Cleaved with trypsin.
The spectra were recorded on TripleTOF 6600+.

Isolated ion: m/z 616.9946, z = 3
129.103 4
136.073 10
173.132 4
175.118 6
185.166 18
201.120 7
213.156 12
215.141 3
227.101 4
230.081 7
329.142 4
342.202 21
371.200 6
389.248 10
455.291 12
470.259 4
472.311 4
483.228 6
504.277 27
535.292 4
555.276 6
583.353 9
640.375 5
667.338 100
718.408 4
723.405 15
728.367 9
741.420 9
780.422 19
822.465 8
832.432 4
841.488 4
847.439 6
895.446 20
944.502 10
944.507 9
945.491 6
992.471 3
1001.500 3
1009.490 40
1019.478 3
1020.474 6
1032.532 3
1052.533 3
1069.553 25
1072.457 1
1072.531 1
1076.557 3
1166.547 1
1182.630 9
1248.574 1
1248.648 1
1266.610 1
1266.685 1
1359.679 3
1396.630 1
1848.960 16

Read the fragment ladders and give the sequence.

The neutral mass of the precursor (m/z 616.9946, 3+) is 1847.962 Da.

y series, read from the C-terminus, starting from water plus a proton (19.018):
y1 175.118: +156.100 = R
y3 389.248: +214.130 = a mass that would fit L/I + T
y4 504.277: +115.029 = D
y5 667.338: +163.061 = Y
y6 780.422: +113.084 = L/I
y7 895.446: +115.024 = D
y8 1009.490: +114.044 = N
y(n) 1266.610: +257.120 = a mass that would fit A + W, or E + K, or E + Q
Last y -> MH+ (whole peptide): 582.36 = a gap of unknown composition

Reading the b ions from the N-terminus, with a proton (1.007) as the start:
b2 213.156: +212.149 = a mass that would fit L/I + V
b3 342.202: +129.046 = E
b4 455.291: +113.089 = L/I
b5 583.353: +128.062 = Q
b6 640.375: +57.022 = G
b7 741.420: +101.045 = T
b(n) 1069.553: +328.133 = a gap of unknown composition
b(n) 1182.630: +113.077 = L/I

b 741.420 plus y 1009.490 differs from the neutral mass plus two protons by 99.07 = V

These steps get as far as <212.149>ELQGTVNDLYD<214.130>R, leaving the gaps open. L is written for L/I.

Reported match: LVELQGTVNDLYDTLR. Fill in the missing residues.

The gap of 212.149 is LV, calculated 212.152.
The gap of 214.130 is TL, calculated 214.132.
The peptide's calculated mass is 1847.963 Da.

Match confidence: firm, 99%
Annotated peaks: {"667.338": "y5", "1009.490": "y8", "504.277": "y4", "1069.553": "b10", "342.202": "b3", "895.446": "y7", "780.422": "y6", "185.166": "a2", "1848.960": "prec", "723.405": "b7-H2O", "455.291": "b4", "213.156": "b2", "136.073": "immonium Y", "389.248": "y3", "583.353": "b5", "741.420": "b7", "1182.630": "b11", "822.465": "b8-H2O", "175.118": "y1", "640.375": "b6", "329.142": "internal VND", "470.259": "internal VELQ", "1052.533": "b10-NH3", "992.471": "y8-NH3", "1266.610": "y11"}